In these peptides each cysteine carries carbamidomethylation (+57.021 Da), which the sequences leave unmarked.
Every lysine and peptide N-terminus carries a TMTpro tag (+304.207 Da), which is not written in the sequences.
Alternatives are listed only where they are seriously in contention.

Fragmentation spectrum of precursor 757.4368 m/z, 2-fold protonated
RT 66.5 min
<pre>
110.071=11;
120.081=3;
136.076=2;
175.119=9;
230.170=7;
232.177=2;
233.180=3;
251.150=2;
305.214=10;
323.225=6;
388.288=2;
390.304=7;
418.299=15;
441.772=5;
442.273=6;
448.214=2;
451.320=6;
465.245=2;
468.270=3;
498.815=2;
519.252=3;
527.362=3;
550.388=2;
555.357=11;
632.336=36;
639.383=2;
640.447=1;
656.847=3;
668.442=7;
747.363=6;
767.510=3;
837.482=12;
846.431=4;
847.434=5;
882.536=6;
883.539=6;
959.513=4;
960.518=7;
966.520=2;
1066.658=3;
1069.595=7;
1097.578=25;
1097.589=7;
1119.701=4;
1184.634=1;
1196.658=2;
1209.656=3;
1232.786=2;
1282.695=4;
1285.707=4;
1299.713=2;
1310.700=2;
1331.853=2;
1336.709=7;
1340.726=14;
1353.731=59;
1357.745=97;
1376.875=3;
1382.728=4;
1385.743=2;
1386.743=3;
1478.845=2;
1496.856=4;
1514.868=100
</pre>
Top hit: LHLVDLAGSER
Certainty: fairly high, 90%
Close rivals: IHLVDLAGSER, very low, 10%
PTMs: only the fixed ones
Theoretical neutral mass: 1512.8585 Da
Bonds covered: 8 of 10
Neutral mass: 1512.859 Da
Order not shown by the fragments: G8-E10
Interpreted peaks under the best match: immonium H (110.07), y1 (175.12), tag ion (305.21), a1 (390.30), b1 (418.30), b5++ (441.77), b5++ iso1 (442.27), y4 (448.21), int. HLVD (465.25), y5 (519.25), a2 (527.36), b2 (555.36), y6 (632.34), a3 (640.45), b3 (668.44), y7 (747.36), b4 (767.51), y8 (846.43), b5 (882.54), b5 iso1 (883.54), y9 (959.51), b7 (1066.66)

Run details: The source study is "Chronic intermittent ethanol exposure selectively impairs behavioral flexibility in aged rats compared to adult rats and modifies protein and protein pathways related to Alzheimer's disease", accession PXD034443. Species of origin: Rattus norvegicus. Recorded for this sample: material: hippocampus; time: young adult (8 weeks old at start); tmt mix: ethanol gavage and water gavage rats; fraction: 6. Proteins were proteolysed with trypsin. Spectra from Q Exactive HF.